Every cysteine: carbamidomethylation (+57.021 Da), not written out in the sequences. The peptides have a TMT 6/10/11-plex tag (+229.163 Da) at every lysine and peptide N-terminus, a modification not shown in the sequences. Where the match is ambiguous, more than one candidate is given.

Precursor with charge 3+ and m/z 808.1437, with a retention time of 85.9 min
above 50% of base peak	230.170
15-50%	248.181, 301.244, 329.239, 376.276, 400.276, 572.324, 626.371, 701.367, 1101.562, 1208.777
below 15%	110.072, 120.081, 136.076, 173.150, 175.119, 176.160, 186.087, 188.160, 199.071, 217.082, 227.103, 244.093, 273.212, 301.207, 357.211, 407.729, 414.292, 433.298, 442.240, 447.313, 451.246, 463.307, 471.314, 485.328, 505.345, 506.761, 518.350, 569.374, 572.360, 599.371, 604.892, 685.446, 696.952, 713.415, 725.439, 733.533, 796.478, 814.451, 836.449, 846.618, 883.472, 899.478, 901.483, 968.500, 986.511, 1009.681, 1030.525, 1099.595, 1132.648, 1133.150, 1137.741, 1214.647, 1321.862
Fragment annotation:
y1	376.276
y2	733.533
y3	846.618
y4	1009.681
y4 2+	505.345
y5	1137.741
y5 2+	569.374
y6	1208.777
y6 2+	604.892
y7	1321.862
y8 2+	696.952
b1	329.239
b2	400.276
b4	572.324
b5	701.367
b6	814.451
b7	901.483
b8	1030.525
b9	1101.562
b10	1214.647
y10-NH3 2+	796.478
b7-H2O	883.472
a1	301.244
internal SE-H2O	199.071
internal SE	217.082
internal AGD	244.093
immonium Y	136.076
whole tag	230.170
Plausible peptides: {"VAGDELSEAIAQYLKK": "near certain, 99%"}
Calculated monoisotopic mass: 2421.4088 Da; Mass error: +0.2 ppm; Backbone bonds with an ion: 14 of 15; Measured neutral mass: 2421.409 Da

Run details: Species: Synechococcus elongatus PCC 7942 = FACHB-805. Proteomic analysis of a Synechococcus elongatus PCC 7942 strain engineered for inducible sucrose secretion, to see how sucrose export changes the proteome. Samples were TMT-labelled and pooled, so the single run holds several conditions mixed together. The sample: strain: PCC 7942. Digest: trypsin. Run on Q Exactive HF.